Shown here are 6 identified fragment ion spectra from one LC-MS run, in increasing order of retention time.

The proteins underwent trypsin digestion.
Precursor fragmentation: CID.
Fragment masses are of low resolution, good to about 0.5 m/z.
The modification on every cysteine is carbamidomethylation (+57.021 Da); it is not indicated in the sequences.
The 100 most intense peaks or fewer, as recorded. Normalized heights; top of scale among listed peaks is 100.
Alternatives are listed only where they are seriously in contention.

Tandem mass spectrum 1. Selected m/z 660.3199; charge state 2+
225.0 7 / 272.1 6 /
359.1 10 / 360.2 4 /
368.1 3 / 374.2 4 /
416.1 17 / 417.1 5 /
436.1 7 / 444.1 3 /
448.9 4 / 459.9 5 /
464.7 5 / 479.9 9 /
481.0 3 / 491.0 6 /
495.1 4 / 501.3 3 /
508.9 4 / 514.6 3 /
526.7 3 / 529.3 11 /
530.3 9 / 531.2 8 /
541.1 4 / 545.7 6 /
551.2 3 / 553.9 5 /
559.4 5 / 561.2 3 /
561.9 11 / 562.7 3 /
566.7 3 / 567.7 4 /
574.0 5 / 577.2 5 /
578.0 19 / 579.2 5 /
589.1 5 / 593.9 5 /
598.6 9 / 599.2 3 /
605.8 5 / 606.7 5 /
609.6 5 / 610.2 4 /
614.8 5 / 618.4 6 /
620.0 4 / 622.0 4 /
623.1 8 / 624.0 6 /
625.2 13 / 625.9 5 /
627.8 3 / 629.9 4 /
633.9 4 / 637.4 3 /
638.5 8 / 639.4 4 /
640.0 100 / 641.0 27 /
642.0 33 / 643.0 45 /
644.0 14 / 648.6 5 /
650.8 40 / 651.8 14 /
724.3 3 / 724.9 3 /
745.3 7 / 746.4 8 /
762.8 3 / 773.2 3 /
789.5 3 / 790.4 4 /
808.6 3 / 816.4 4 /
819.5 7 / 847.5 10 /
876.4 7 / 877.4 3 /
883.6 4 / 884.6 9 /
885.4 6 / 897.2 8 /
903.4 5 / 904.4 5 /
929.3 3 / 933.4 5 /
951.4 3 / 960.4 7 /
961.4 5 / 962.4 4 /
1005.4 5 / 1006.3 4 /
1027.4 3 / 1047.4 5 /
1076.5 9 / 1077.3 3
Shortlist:
#1 LEAEMSELGSPR selected as M+1: very strong, 99%
Monoisotopic mass: 1317.6235 Da
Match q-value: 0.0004
Ion assignments: {"272.1": "y2", "359.1": "y3", "416.1": "y4", "417.1": "y4 13C", "529.3": "y5", "650.8": "p-H2O^2", "745.3": "y7", "790.4": "b7", "876.4": "y8", "877.4": "y8 13C", "903.4": "b8", "960.4": "b9", "961.4": "b9 13C", "1005.4": "y9", "1006.3": "y9 13C", "1047.4": "b10", "1076.5": "y10"}

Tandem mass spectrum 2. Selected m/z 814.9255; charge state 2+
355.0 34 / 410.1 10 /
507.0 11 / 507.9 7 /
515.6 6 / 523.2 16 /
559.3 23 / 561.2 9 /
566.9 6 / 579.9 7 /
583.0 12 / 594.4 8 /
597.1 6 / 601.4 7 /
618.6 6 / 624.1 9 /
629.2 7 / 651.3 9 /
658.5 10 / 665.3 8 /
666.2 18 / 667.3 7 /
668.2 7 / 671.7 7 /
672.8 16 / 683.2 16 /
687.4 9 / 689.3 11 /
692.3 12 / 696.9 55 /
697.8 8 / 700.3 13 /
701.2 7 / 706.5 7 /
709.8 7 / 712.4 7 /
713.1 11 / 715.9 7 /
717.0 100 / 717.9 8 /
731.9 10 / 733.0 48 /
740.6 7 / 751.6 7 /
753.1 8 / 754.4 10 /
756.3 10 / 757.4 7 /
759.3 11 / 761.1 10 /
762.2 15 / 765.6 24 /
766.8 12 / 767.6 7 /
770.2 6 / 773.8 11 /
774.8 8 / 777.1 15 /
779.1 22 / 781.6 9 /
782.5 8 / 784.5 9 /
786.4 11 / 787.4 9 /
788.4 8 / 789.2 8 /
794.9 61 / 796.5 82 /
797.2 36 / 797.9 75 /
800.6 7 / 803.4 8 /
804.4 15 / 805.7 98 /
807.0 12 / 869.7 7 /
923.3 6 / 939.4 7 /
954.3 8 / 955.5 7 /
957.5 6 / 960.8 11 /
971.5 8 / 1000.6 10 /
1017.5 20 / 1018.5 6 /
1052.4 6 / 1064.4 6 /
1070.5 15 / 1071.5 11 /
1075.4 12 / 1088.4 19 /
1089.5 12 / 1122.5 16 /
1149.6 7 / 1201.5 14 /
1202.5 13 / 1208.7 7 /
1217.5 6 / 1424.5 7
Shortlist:
#1 QQAVLANVDQVTGER selected as M+1: very strong, 99%
Monoisotopic mass: 1626.8325 Da
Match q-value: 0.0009
Ion assignments: {"410.1": "b4-NH3", "523.2": "b5-NH3", "561.2": "y5", "594.4": "b6-NH3", "601.4": "y11^2", "689.3": "y6", "786.4": "y7-H2O", "804.4": "y7", "805.7": "p-H2O^2", "939.4": "b9", "1017.5": "y9", "1018.5": "y9 13C", "1070.5": "y10-H2O", "1071.5": "y10-H2O 13C", "1088.4": "y10", "1089.5": "y10 13C", "1149.6": "b11-NH3", "1201.5": "y11", "1202.5": "y11 13C"}

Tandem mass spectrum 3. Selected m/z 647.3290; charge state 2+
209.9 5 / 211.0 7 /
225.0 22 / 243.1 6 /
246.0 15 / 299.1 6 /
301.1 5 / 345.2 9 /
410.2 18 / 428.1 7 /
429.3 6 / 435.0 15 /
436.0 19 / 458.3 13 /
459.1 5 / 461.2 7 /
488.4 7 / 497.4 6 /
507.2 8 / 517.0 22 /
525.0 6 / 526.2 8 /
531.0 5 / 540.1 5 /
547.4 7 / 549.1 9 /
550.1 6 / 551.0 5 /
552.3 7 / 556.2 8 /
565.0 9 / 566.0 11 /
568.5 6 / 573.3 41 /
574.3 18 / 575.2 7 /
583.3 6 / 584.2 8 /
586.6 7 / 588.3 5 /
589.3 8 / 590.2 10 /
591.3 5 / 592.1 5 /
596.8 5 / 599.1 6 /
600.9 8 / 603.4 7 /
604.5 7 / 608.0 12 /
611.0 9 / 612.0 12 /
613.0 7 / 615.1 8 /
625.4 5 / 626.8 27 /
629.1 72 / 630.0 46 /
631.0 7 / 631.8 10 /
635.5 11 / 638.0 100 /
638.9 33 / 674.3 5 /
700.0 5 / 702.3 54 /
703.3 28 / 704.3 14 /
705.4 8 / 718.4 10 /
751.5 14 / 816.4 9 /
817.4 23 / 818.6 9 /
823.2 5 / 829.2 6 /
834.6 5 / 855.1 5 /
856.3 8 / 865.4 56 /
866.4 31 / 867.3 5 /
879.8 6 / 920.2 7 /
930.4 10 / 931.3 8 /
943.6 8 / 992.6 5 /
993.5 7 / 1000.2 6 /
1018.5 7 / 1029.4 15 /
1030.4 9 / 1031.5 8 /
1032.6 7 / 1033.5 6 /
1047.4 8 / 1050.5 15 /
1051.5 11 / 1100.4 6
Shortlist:
#1 ELGQYEDLVAR selected as M+1: very strong, 99%
Monoisotopic mass: 1291.6408 Da
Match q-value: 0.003
Ion assignments: {"243.1": "b2", "246.0": "y2", "345.2": "y3", "410.2": "b4-H2O", "428.1": "b4", "458.3": "y4", "459.1": "y4 13C", "573.3": "y5", "574.3": "y5 13C", "638.0": "p-H2O^2", "702.3": "y6", "865.4": "y7", "866.4": "y7 13C", "930.4": "b8-H2O", "993.5": "y8", "1029.4": "b9-H2O", "1047.4": "b9", "1050.5": "y9", "1051.5": "y9 13C", "1100.4": "b10-H2O"}

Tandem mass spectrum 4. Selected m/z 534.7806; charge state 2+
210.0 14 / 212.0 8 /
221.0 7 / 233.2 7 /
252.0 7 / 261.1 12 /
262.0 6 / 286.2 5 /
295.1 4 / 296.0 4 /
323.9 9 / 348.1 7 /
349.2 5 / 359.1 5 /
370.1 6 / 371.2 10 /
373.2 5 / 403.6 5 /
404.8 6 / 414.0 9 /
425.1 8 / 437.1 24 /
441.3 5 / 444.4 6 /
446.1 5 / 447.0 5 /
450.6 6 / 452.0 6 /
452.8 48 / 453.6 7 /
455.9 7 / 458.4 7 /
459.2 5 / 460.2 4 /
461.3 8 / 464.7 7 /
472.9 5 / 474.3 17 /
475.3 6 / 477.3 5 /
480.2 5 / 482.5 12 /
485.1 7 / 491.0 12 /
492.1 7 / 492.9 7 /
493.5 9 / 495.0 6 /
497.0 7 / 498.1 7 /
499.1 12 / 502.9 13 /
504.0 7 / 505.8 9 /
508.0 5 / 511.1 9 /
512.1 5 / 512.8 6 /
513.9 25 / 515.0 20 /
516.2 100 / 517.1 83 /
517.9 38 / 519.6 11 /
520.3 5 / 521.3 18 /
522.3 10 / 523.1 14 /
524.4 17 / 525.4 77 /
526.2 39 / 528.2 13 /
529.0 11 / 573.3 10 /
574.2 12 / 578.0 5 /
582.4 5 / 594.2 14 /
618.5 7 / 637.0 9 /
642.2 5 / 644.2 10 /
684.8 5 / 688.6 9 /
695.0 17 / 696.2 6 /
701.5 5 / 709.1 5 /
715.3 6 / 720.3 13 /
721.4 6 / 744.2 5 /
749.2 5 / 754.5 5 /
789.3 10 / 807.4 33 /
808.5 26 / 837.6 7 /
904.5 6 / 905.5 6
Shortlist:
#1 YPSFVDALR selected as M+1: very strong, 99%
Monoisotopic mass: 1066.5447 Da
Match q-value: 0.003
Ion assignments: {"233.2": "a2", "261.1": "b2", "348.1": "b3", "359.1": "y3", "452.8": "y8^2", "474.3": "y4", "475.3": "y4 13C", "495.0": "b4", "525.4": "p-H2O^2", "526.2": "p-NH3^2", "573.3": "y5", "594.2": "b5", "709.1": "b6", "720.3": "y6", "721.4": "y6 13C", "789.3": "y7-H2O", "807.4": "y7", "904.5": "y8"}

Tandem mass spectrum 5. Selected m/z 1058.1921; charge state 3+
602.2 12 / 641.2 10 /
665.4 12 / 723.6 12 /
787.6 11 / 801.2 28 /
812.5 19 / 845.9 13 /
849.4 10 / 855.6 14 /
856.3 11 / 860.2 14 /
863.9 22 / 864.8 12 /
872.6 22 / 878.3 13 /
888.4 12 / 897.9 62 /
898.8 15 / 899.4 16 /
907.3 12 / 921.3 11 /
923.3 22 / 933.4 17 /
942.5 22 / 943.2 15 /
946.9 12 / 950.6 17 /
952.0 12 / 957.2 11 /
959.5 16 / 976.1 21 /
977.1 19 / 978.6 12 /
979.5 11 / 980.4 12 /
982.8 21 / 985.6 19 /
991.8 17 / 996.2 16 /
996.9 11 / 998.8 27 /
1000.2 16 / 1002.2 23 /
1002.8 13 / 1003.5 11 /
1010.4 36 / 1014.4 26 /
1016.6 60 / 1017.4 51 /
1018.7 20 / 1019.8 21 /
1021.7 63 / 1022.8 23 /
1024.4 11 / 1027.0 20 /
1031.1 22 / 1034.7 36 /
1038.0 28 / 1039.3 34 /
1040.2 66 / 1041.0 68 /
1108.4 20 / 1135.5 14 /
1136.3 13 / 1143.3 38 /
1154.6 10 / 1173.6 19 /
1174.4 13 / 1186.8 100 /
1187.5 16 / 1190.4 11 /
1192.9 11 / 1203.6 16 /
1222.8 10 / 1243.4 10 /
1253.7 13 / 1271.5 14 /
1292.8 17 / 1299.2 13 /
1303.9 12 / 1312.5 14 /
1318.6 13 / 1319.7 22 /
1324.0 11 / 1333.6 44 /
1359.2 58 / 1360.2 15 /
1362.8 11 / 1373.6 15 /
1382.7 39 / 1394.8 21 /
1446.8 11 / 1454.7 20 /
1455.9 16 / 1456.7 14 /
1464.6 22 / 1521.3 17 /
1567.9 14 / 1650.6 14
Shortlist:
#1 VAVDAPTFSPNPESSNIQDPEVDALAVYVK: strong, 90%
Monoisotopic mass: 3171.5612 Da
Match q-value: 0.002
Termini: one end was not made by the enzyme
Ion assignments: {"863.9": "b17^2", "878.3": "y8", "888.4": "b9", "985.6": "b19^2 or b10", "1143.3": "y21^2", "1186.8": "y22^2", "1203.6": "y11", "1318.6": "y12", "1333.6": "b26^2", "1359.2": "y25^2", "1382.7": "b27^2", "1394.8": "y26^2 or b14-H2O", "1446.8": "y13"}

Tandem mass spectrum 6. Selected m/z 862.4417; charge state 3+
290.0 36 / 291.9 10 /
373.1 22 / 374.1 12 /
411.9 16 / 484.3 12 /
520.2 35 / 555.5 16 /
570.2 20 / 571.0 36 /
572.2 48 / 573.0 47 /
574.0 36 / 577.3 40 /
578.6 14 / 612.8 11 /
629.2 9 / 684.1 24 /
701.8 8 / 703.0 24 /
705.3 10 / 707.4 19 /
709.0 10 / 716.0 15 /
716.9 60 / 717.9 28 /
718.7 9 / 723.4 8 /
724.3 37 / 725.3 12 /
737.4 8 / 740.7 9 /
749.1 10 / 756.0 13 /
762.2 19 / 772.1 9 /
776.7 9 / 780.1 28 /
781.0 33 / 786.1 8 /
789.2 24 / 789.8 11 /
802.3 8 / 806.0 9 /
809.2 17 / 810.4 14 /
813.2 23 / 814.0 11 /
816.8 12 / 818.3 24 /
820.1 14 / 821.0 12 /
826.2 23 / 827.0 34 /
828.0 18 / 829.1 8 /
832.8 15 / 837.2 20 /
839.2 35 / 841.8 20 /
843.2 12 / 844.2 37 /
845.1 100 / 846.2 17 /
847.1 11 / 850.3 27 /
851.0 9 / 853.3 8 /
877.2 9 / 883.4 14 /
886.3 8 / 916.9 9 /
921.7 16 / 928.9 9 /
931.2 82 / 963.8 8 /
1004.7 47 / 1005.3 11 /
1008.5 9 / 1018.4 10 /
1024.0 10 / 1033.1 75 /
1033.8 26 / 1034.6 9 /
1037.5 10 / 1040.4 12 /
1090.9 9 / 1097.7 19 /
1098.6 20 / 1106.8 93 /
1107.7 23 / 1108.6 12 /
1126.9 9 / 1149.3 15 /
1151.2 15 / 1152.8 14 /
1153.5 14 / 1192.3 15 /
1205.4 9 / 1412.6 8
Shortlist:
#1 EDHPVITASQLAEADGILFGFPTR selected as M+1: strong, 85%
#2 other: very weak, 15%
Monoisotopic mass: 2583.2969 Da
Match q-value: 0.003
Ion assignments: {"290.0": "b5^2", "373.1": "y3", "520.2": "y4", "577.3": "y5", "724.3": "y6", "725.3": "y6 13C", "818.3": "y15^2 or b16^2", "837.2": "y7", "853.3": "y16-NH3^2", "931.2": "b18^2", "1004.7": "b19^2", "1033.1": "b20^2", "1106.8": "b21^2"}